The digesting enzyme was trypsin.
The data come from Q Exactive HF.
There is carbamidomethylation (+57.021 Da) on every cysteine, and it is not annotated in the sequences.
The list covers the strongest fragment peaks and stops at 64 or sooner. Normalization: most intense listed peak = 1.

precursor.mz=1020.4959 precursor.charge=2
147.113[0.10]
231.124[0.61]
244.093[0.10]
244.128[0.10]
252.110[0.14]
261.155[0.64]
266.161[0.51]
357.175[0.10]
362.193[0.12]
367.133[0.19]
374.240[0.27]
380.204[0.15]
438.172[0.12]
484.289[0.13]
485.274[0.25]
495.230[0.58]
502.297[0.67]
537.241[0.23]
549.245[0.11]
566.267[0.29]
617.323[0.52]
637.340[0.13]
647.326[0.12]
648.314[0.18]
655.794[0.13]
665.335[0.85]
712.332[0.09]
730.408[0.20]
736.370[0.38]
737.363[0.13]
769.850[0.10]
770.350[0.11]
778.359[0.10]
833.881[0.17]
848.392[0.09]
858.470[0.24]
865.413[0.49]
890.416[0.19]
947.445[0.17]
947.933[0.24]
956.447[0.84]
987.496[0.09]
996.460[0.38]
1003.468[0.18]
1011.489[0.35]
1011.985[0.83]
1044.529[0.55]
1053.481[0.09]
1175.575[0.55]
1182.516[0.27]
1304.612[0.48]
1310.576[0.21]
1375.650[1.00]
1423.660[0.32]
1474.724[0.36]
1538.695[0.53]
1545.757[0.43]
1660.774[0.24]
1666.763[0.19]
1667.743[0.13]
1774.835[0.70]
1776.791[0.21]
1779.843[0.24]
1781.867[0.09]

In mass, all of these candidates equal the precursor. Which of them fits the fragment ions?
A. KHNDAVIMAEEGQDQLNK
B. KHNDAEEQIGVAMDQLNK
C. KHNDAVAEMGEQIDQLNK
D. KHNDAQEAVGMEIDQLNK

C (KHNDAVAEMGEQIDQLNK).

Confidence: 99%
Matched peaks: 147.113 [y1], 244.093 [internal-DQ], 244.128 [y2-17], 252.110 [internal-HN], 261.155 [y2], 266.161 [b2], 357.175 [internal-QID], 362.193 [b3-18], 367.133 [internal-HND], 374.240 [y3], 380.204 [b3], 438.172 [internal-HNDA], 484.289 [y4-18], 485.274 [y4-17], 495.230 [b4], 502.297 [y4], 549.245 [b5-17], 566.267 [b5], 617.323 [y5], 637.340 [a6], 647.326 [b6-18], 648.314 [b6-17], 655.794 [b12^2+], 665.335 [b6], 712.332 [b13^2+], 730.408 [y6], 736.370 [b7], 769.850 [b14^2+], 770.350 [b14^2+ iso1], 833.881 [b15^2+], 848.392 [b8-17], 858.470 [y7], 865.413 [b8], 890.416 [b16^2+], 947.445 [b17^2+], 947.933 [y17-17^2+], 956.447 [y17^2+], 987.496 [y8], 996.460 [b9], 1011.489 [prec-18^2+], 1011.985 [prec-17^2+], 1044.529 [y9], 1053.481 [b10], 1175.575 [y10], 1182.516 [b11], 1304.612 [y11], 1310.576 [b12], 1375.650 [y12], 1423.660 [b13], 1474.724 [y13], 1538.695 [b14], 1545.757 [y14], 1660.774 [y15], 1666.763 [b15], 1774.835 [y16], 1779.843 [b16]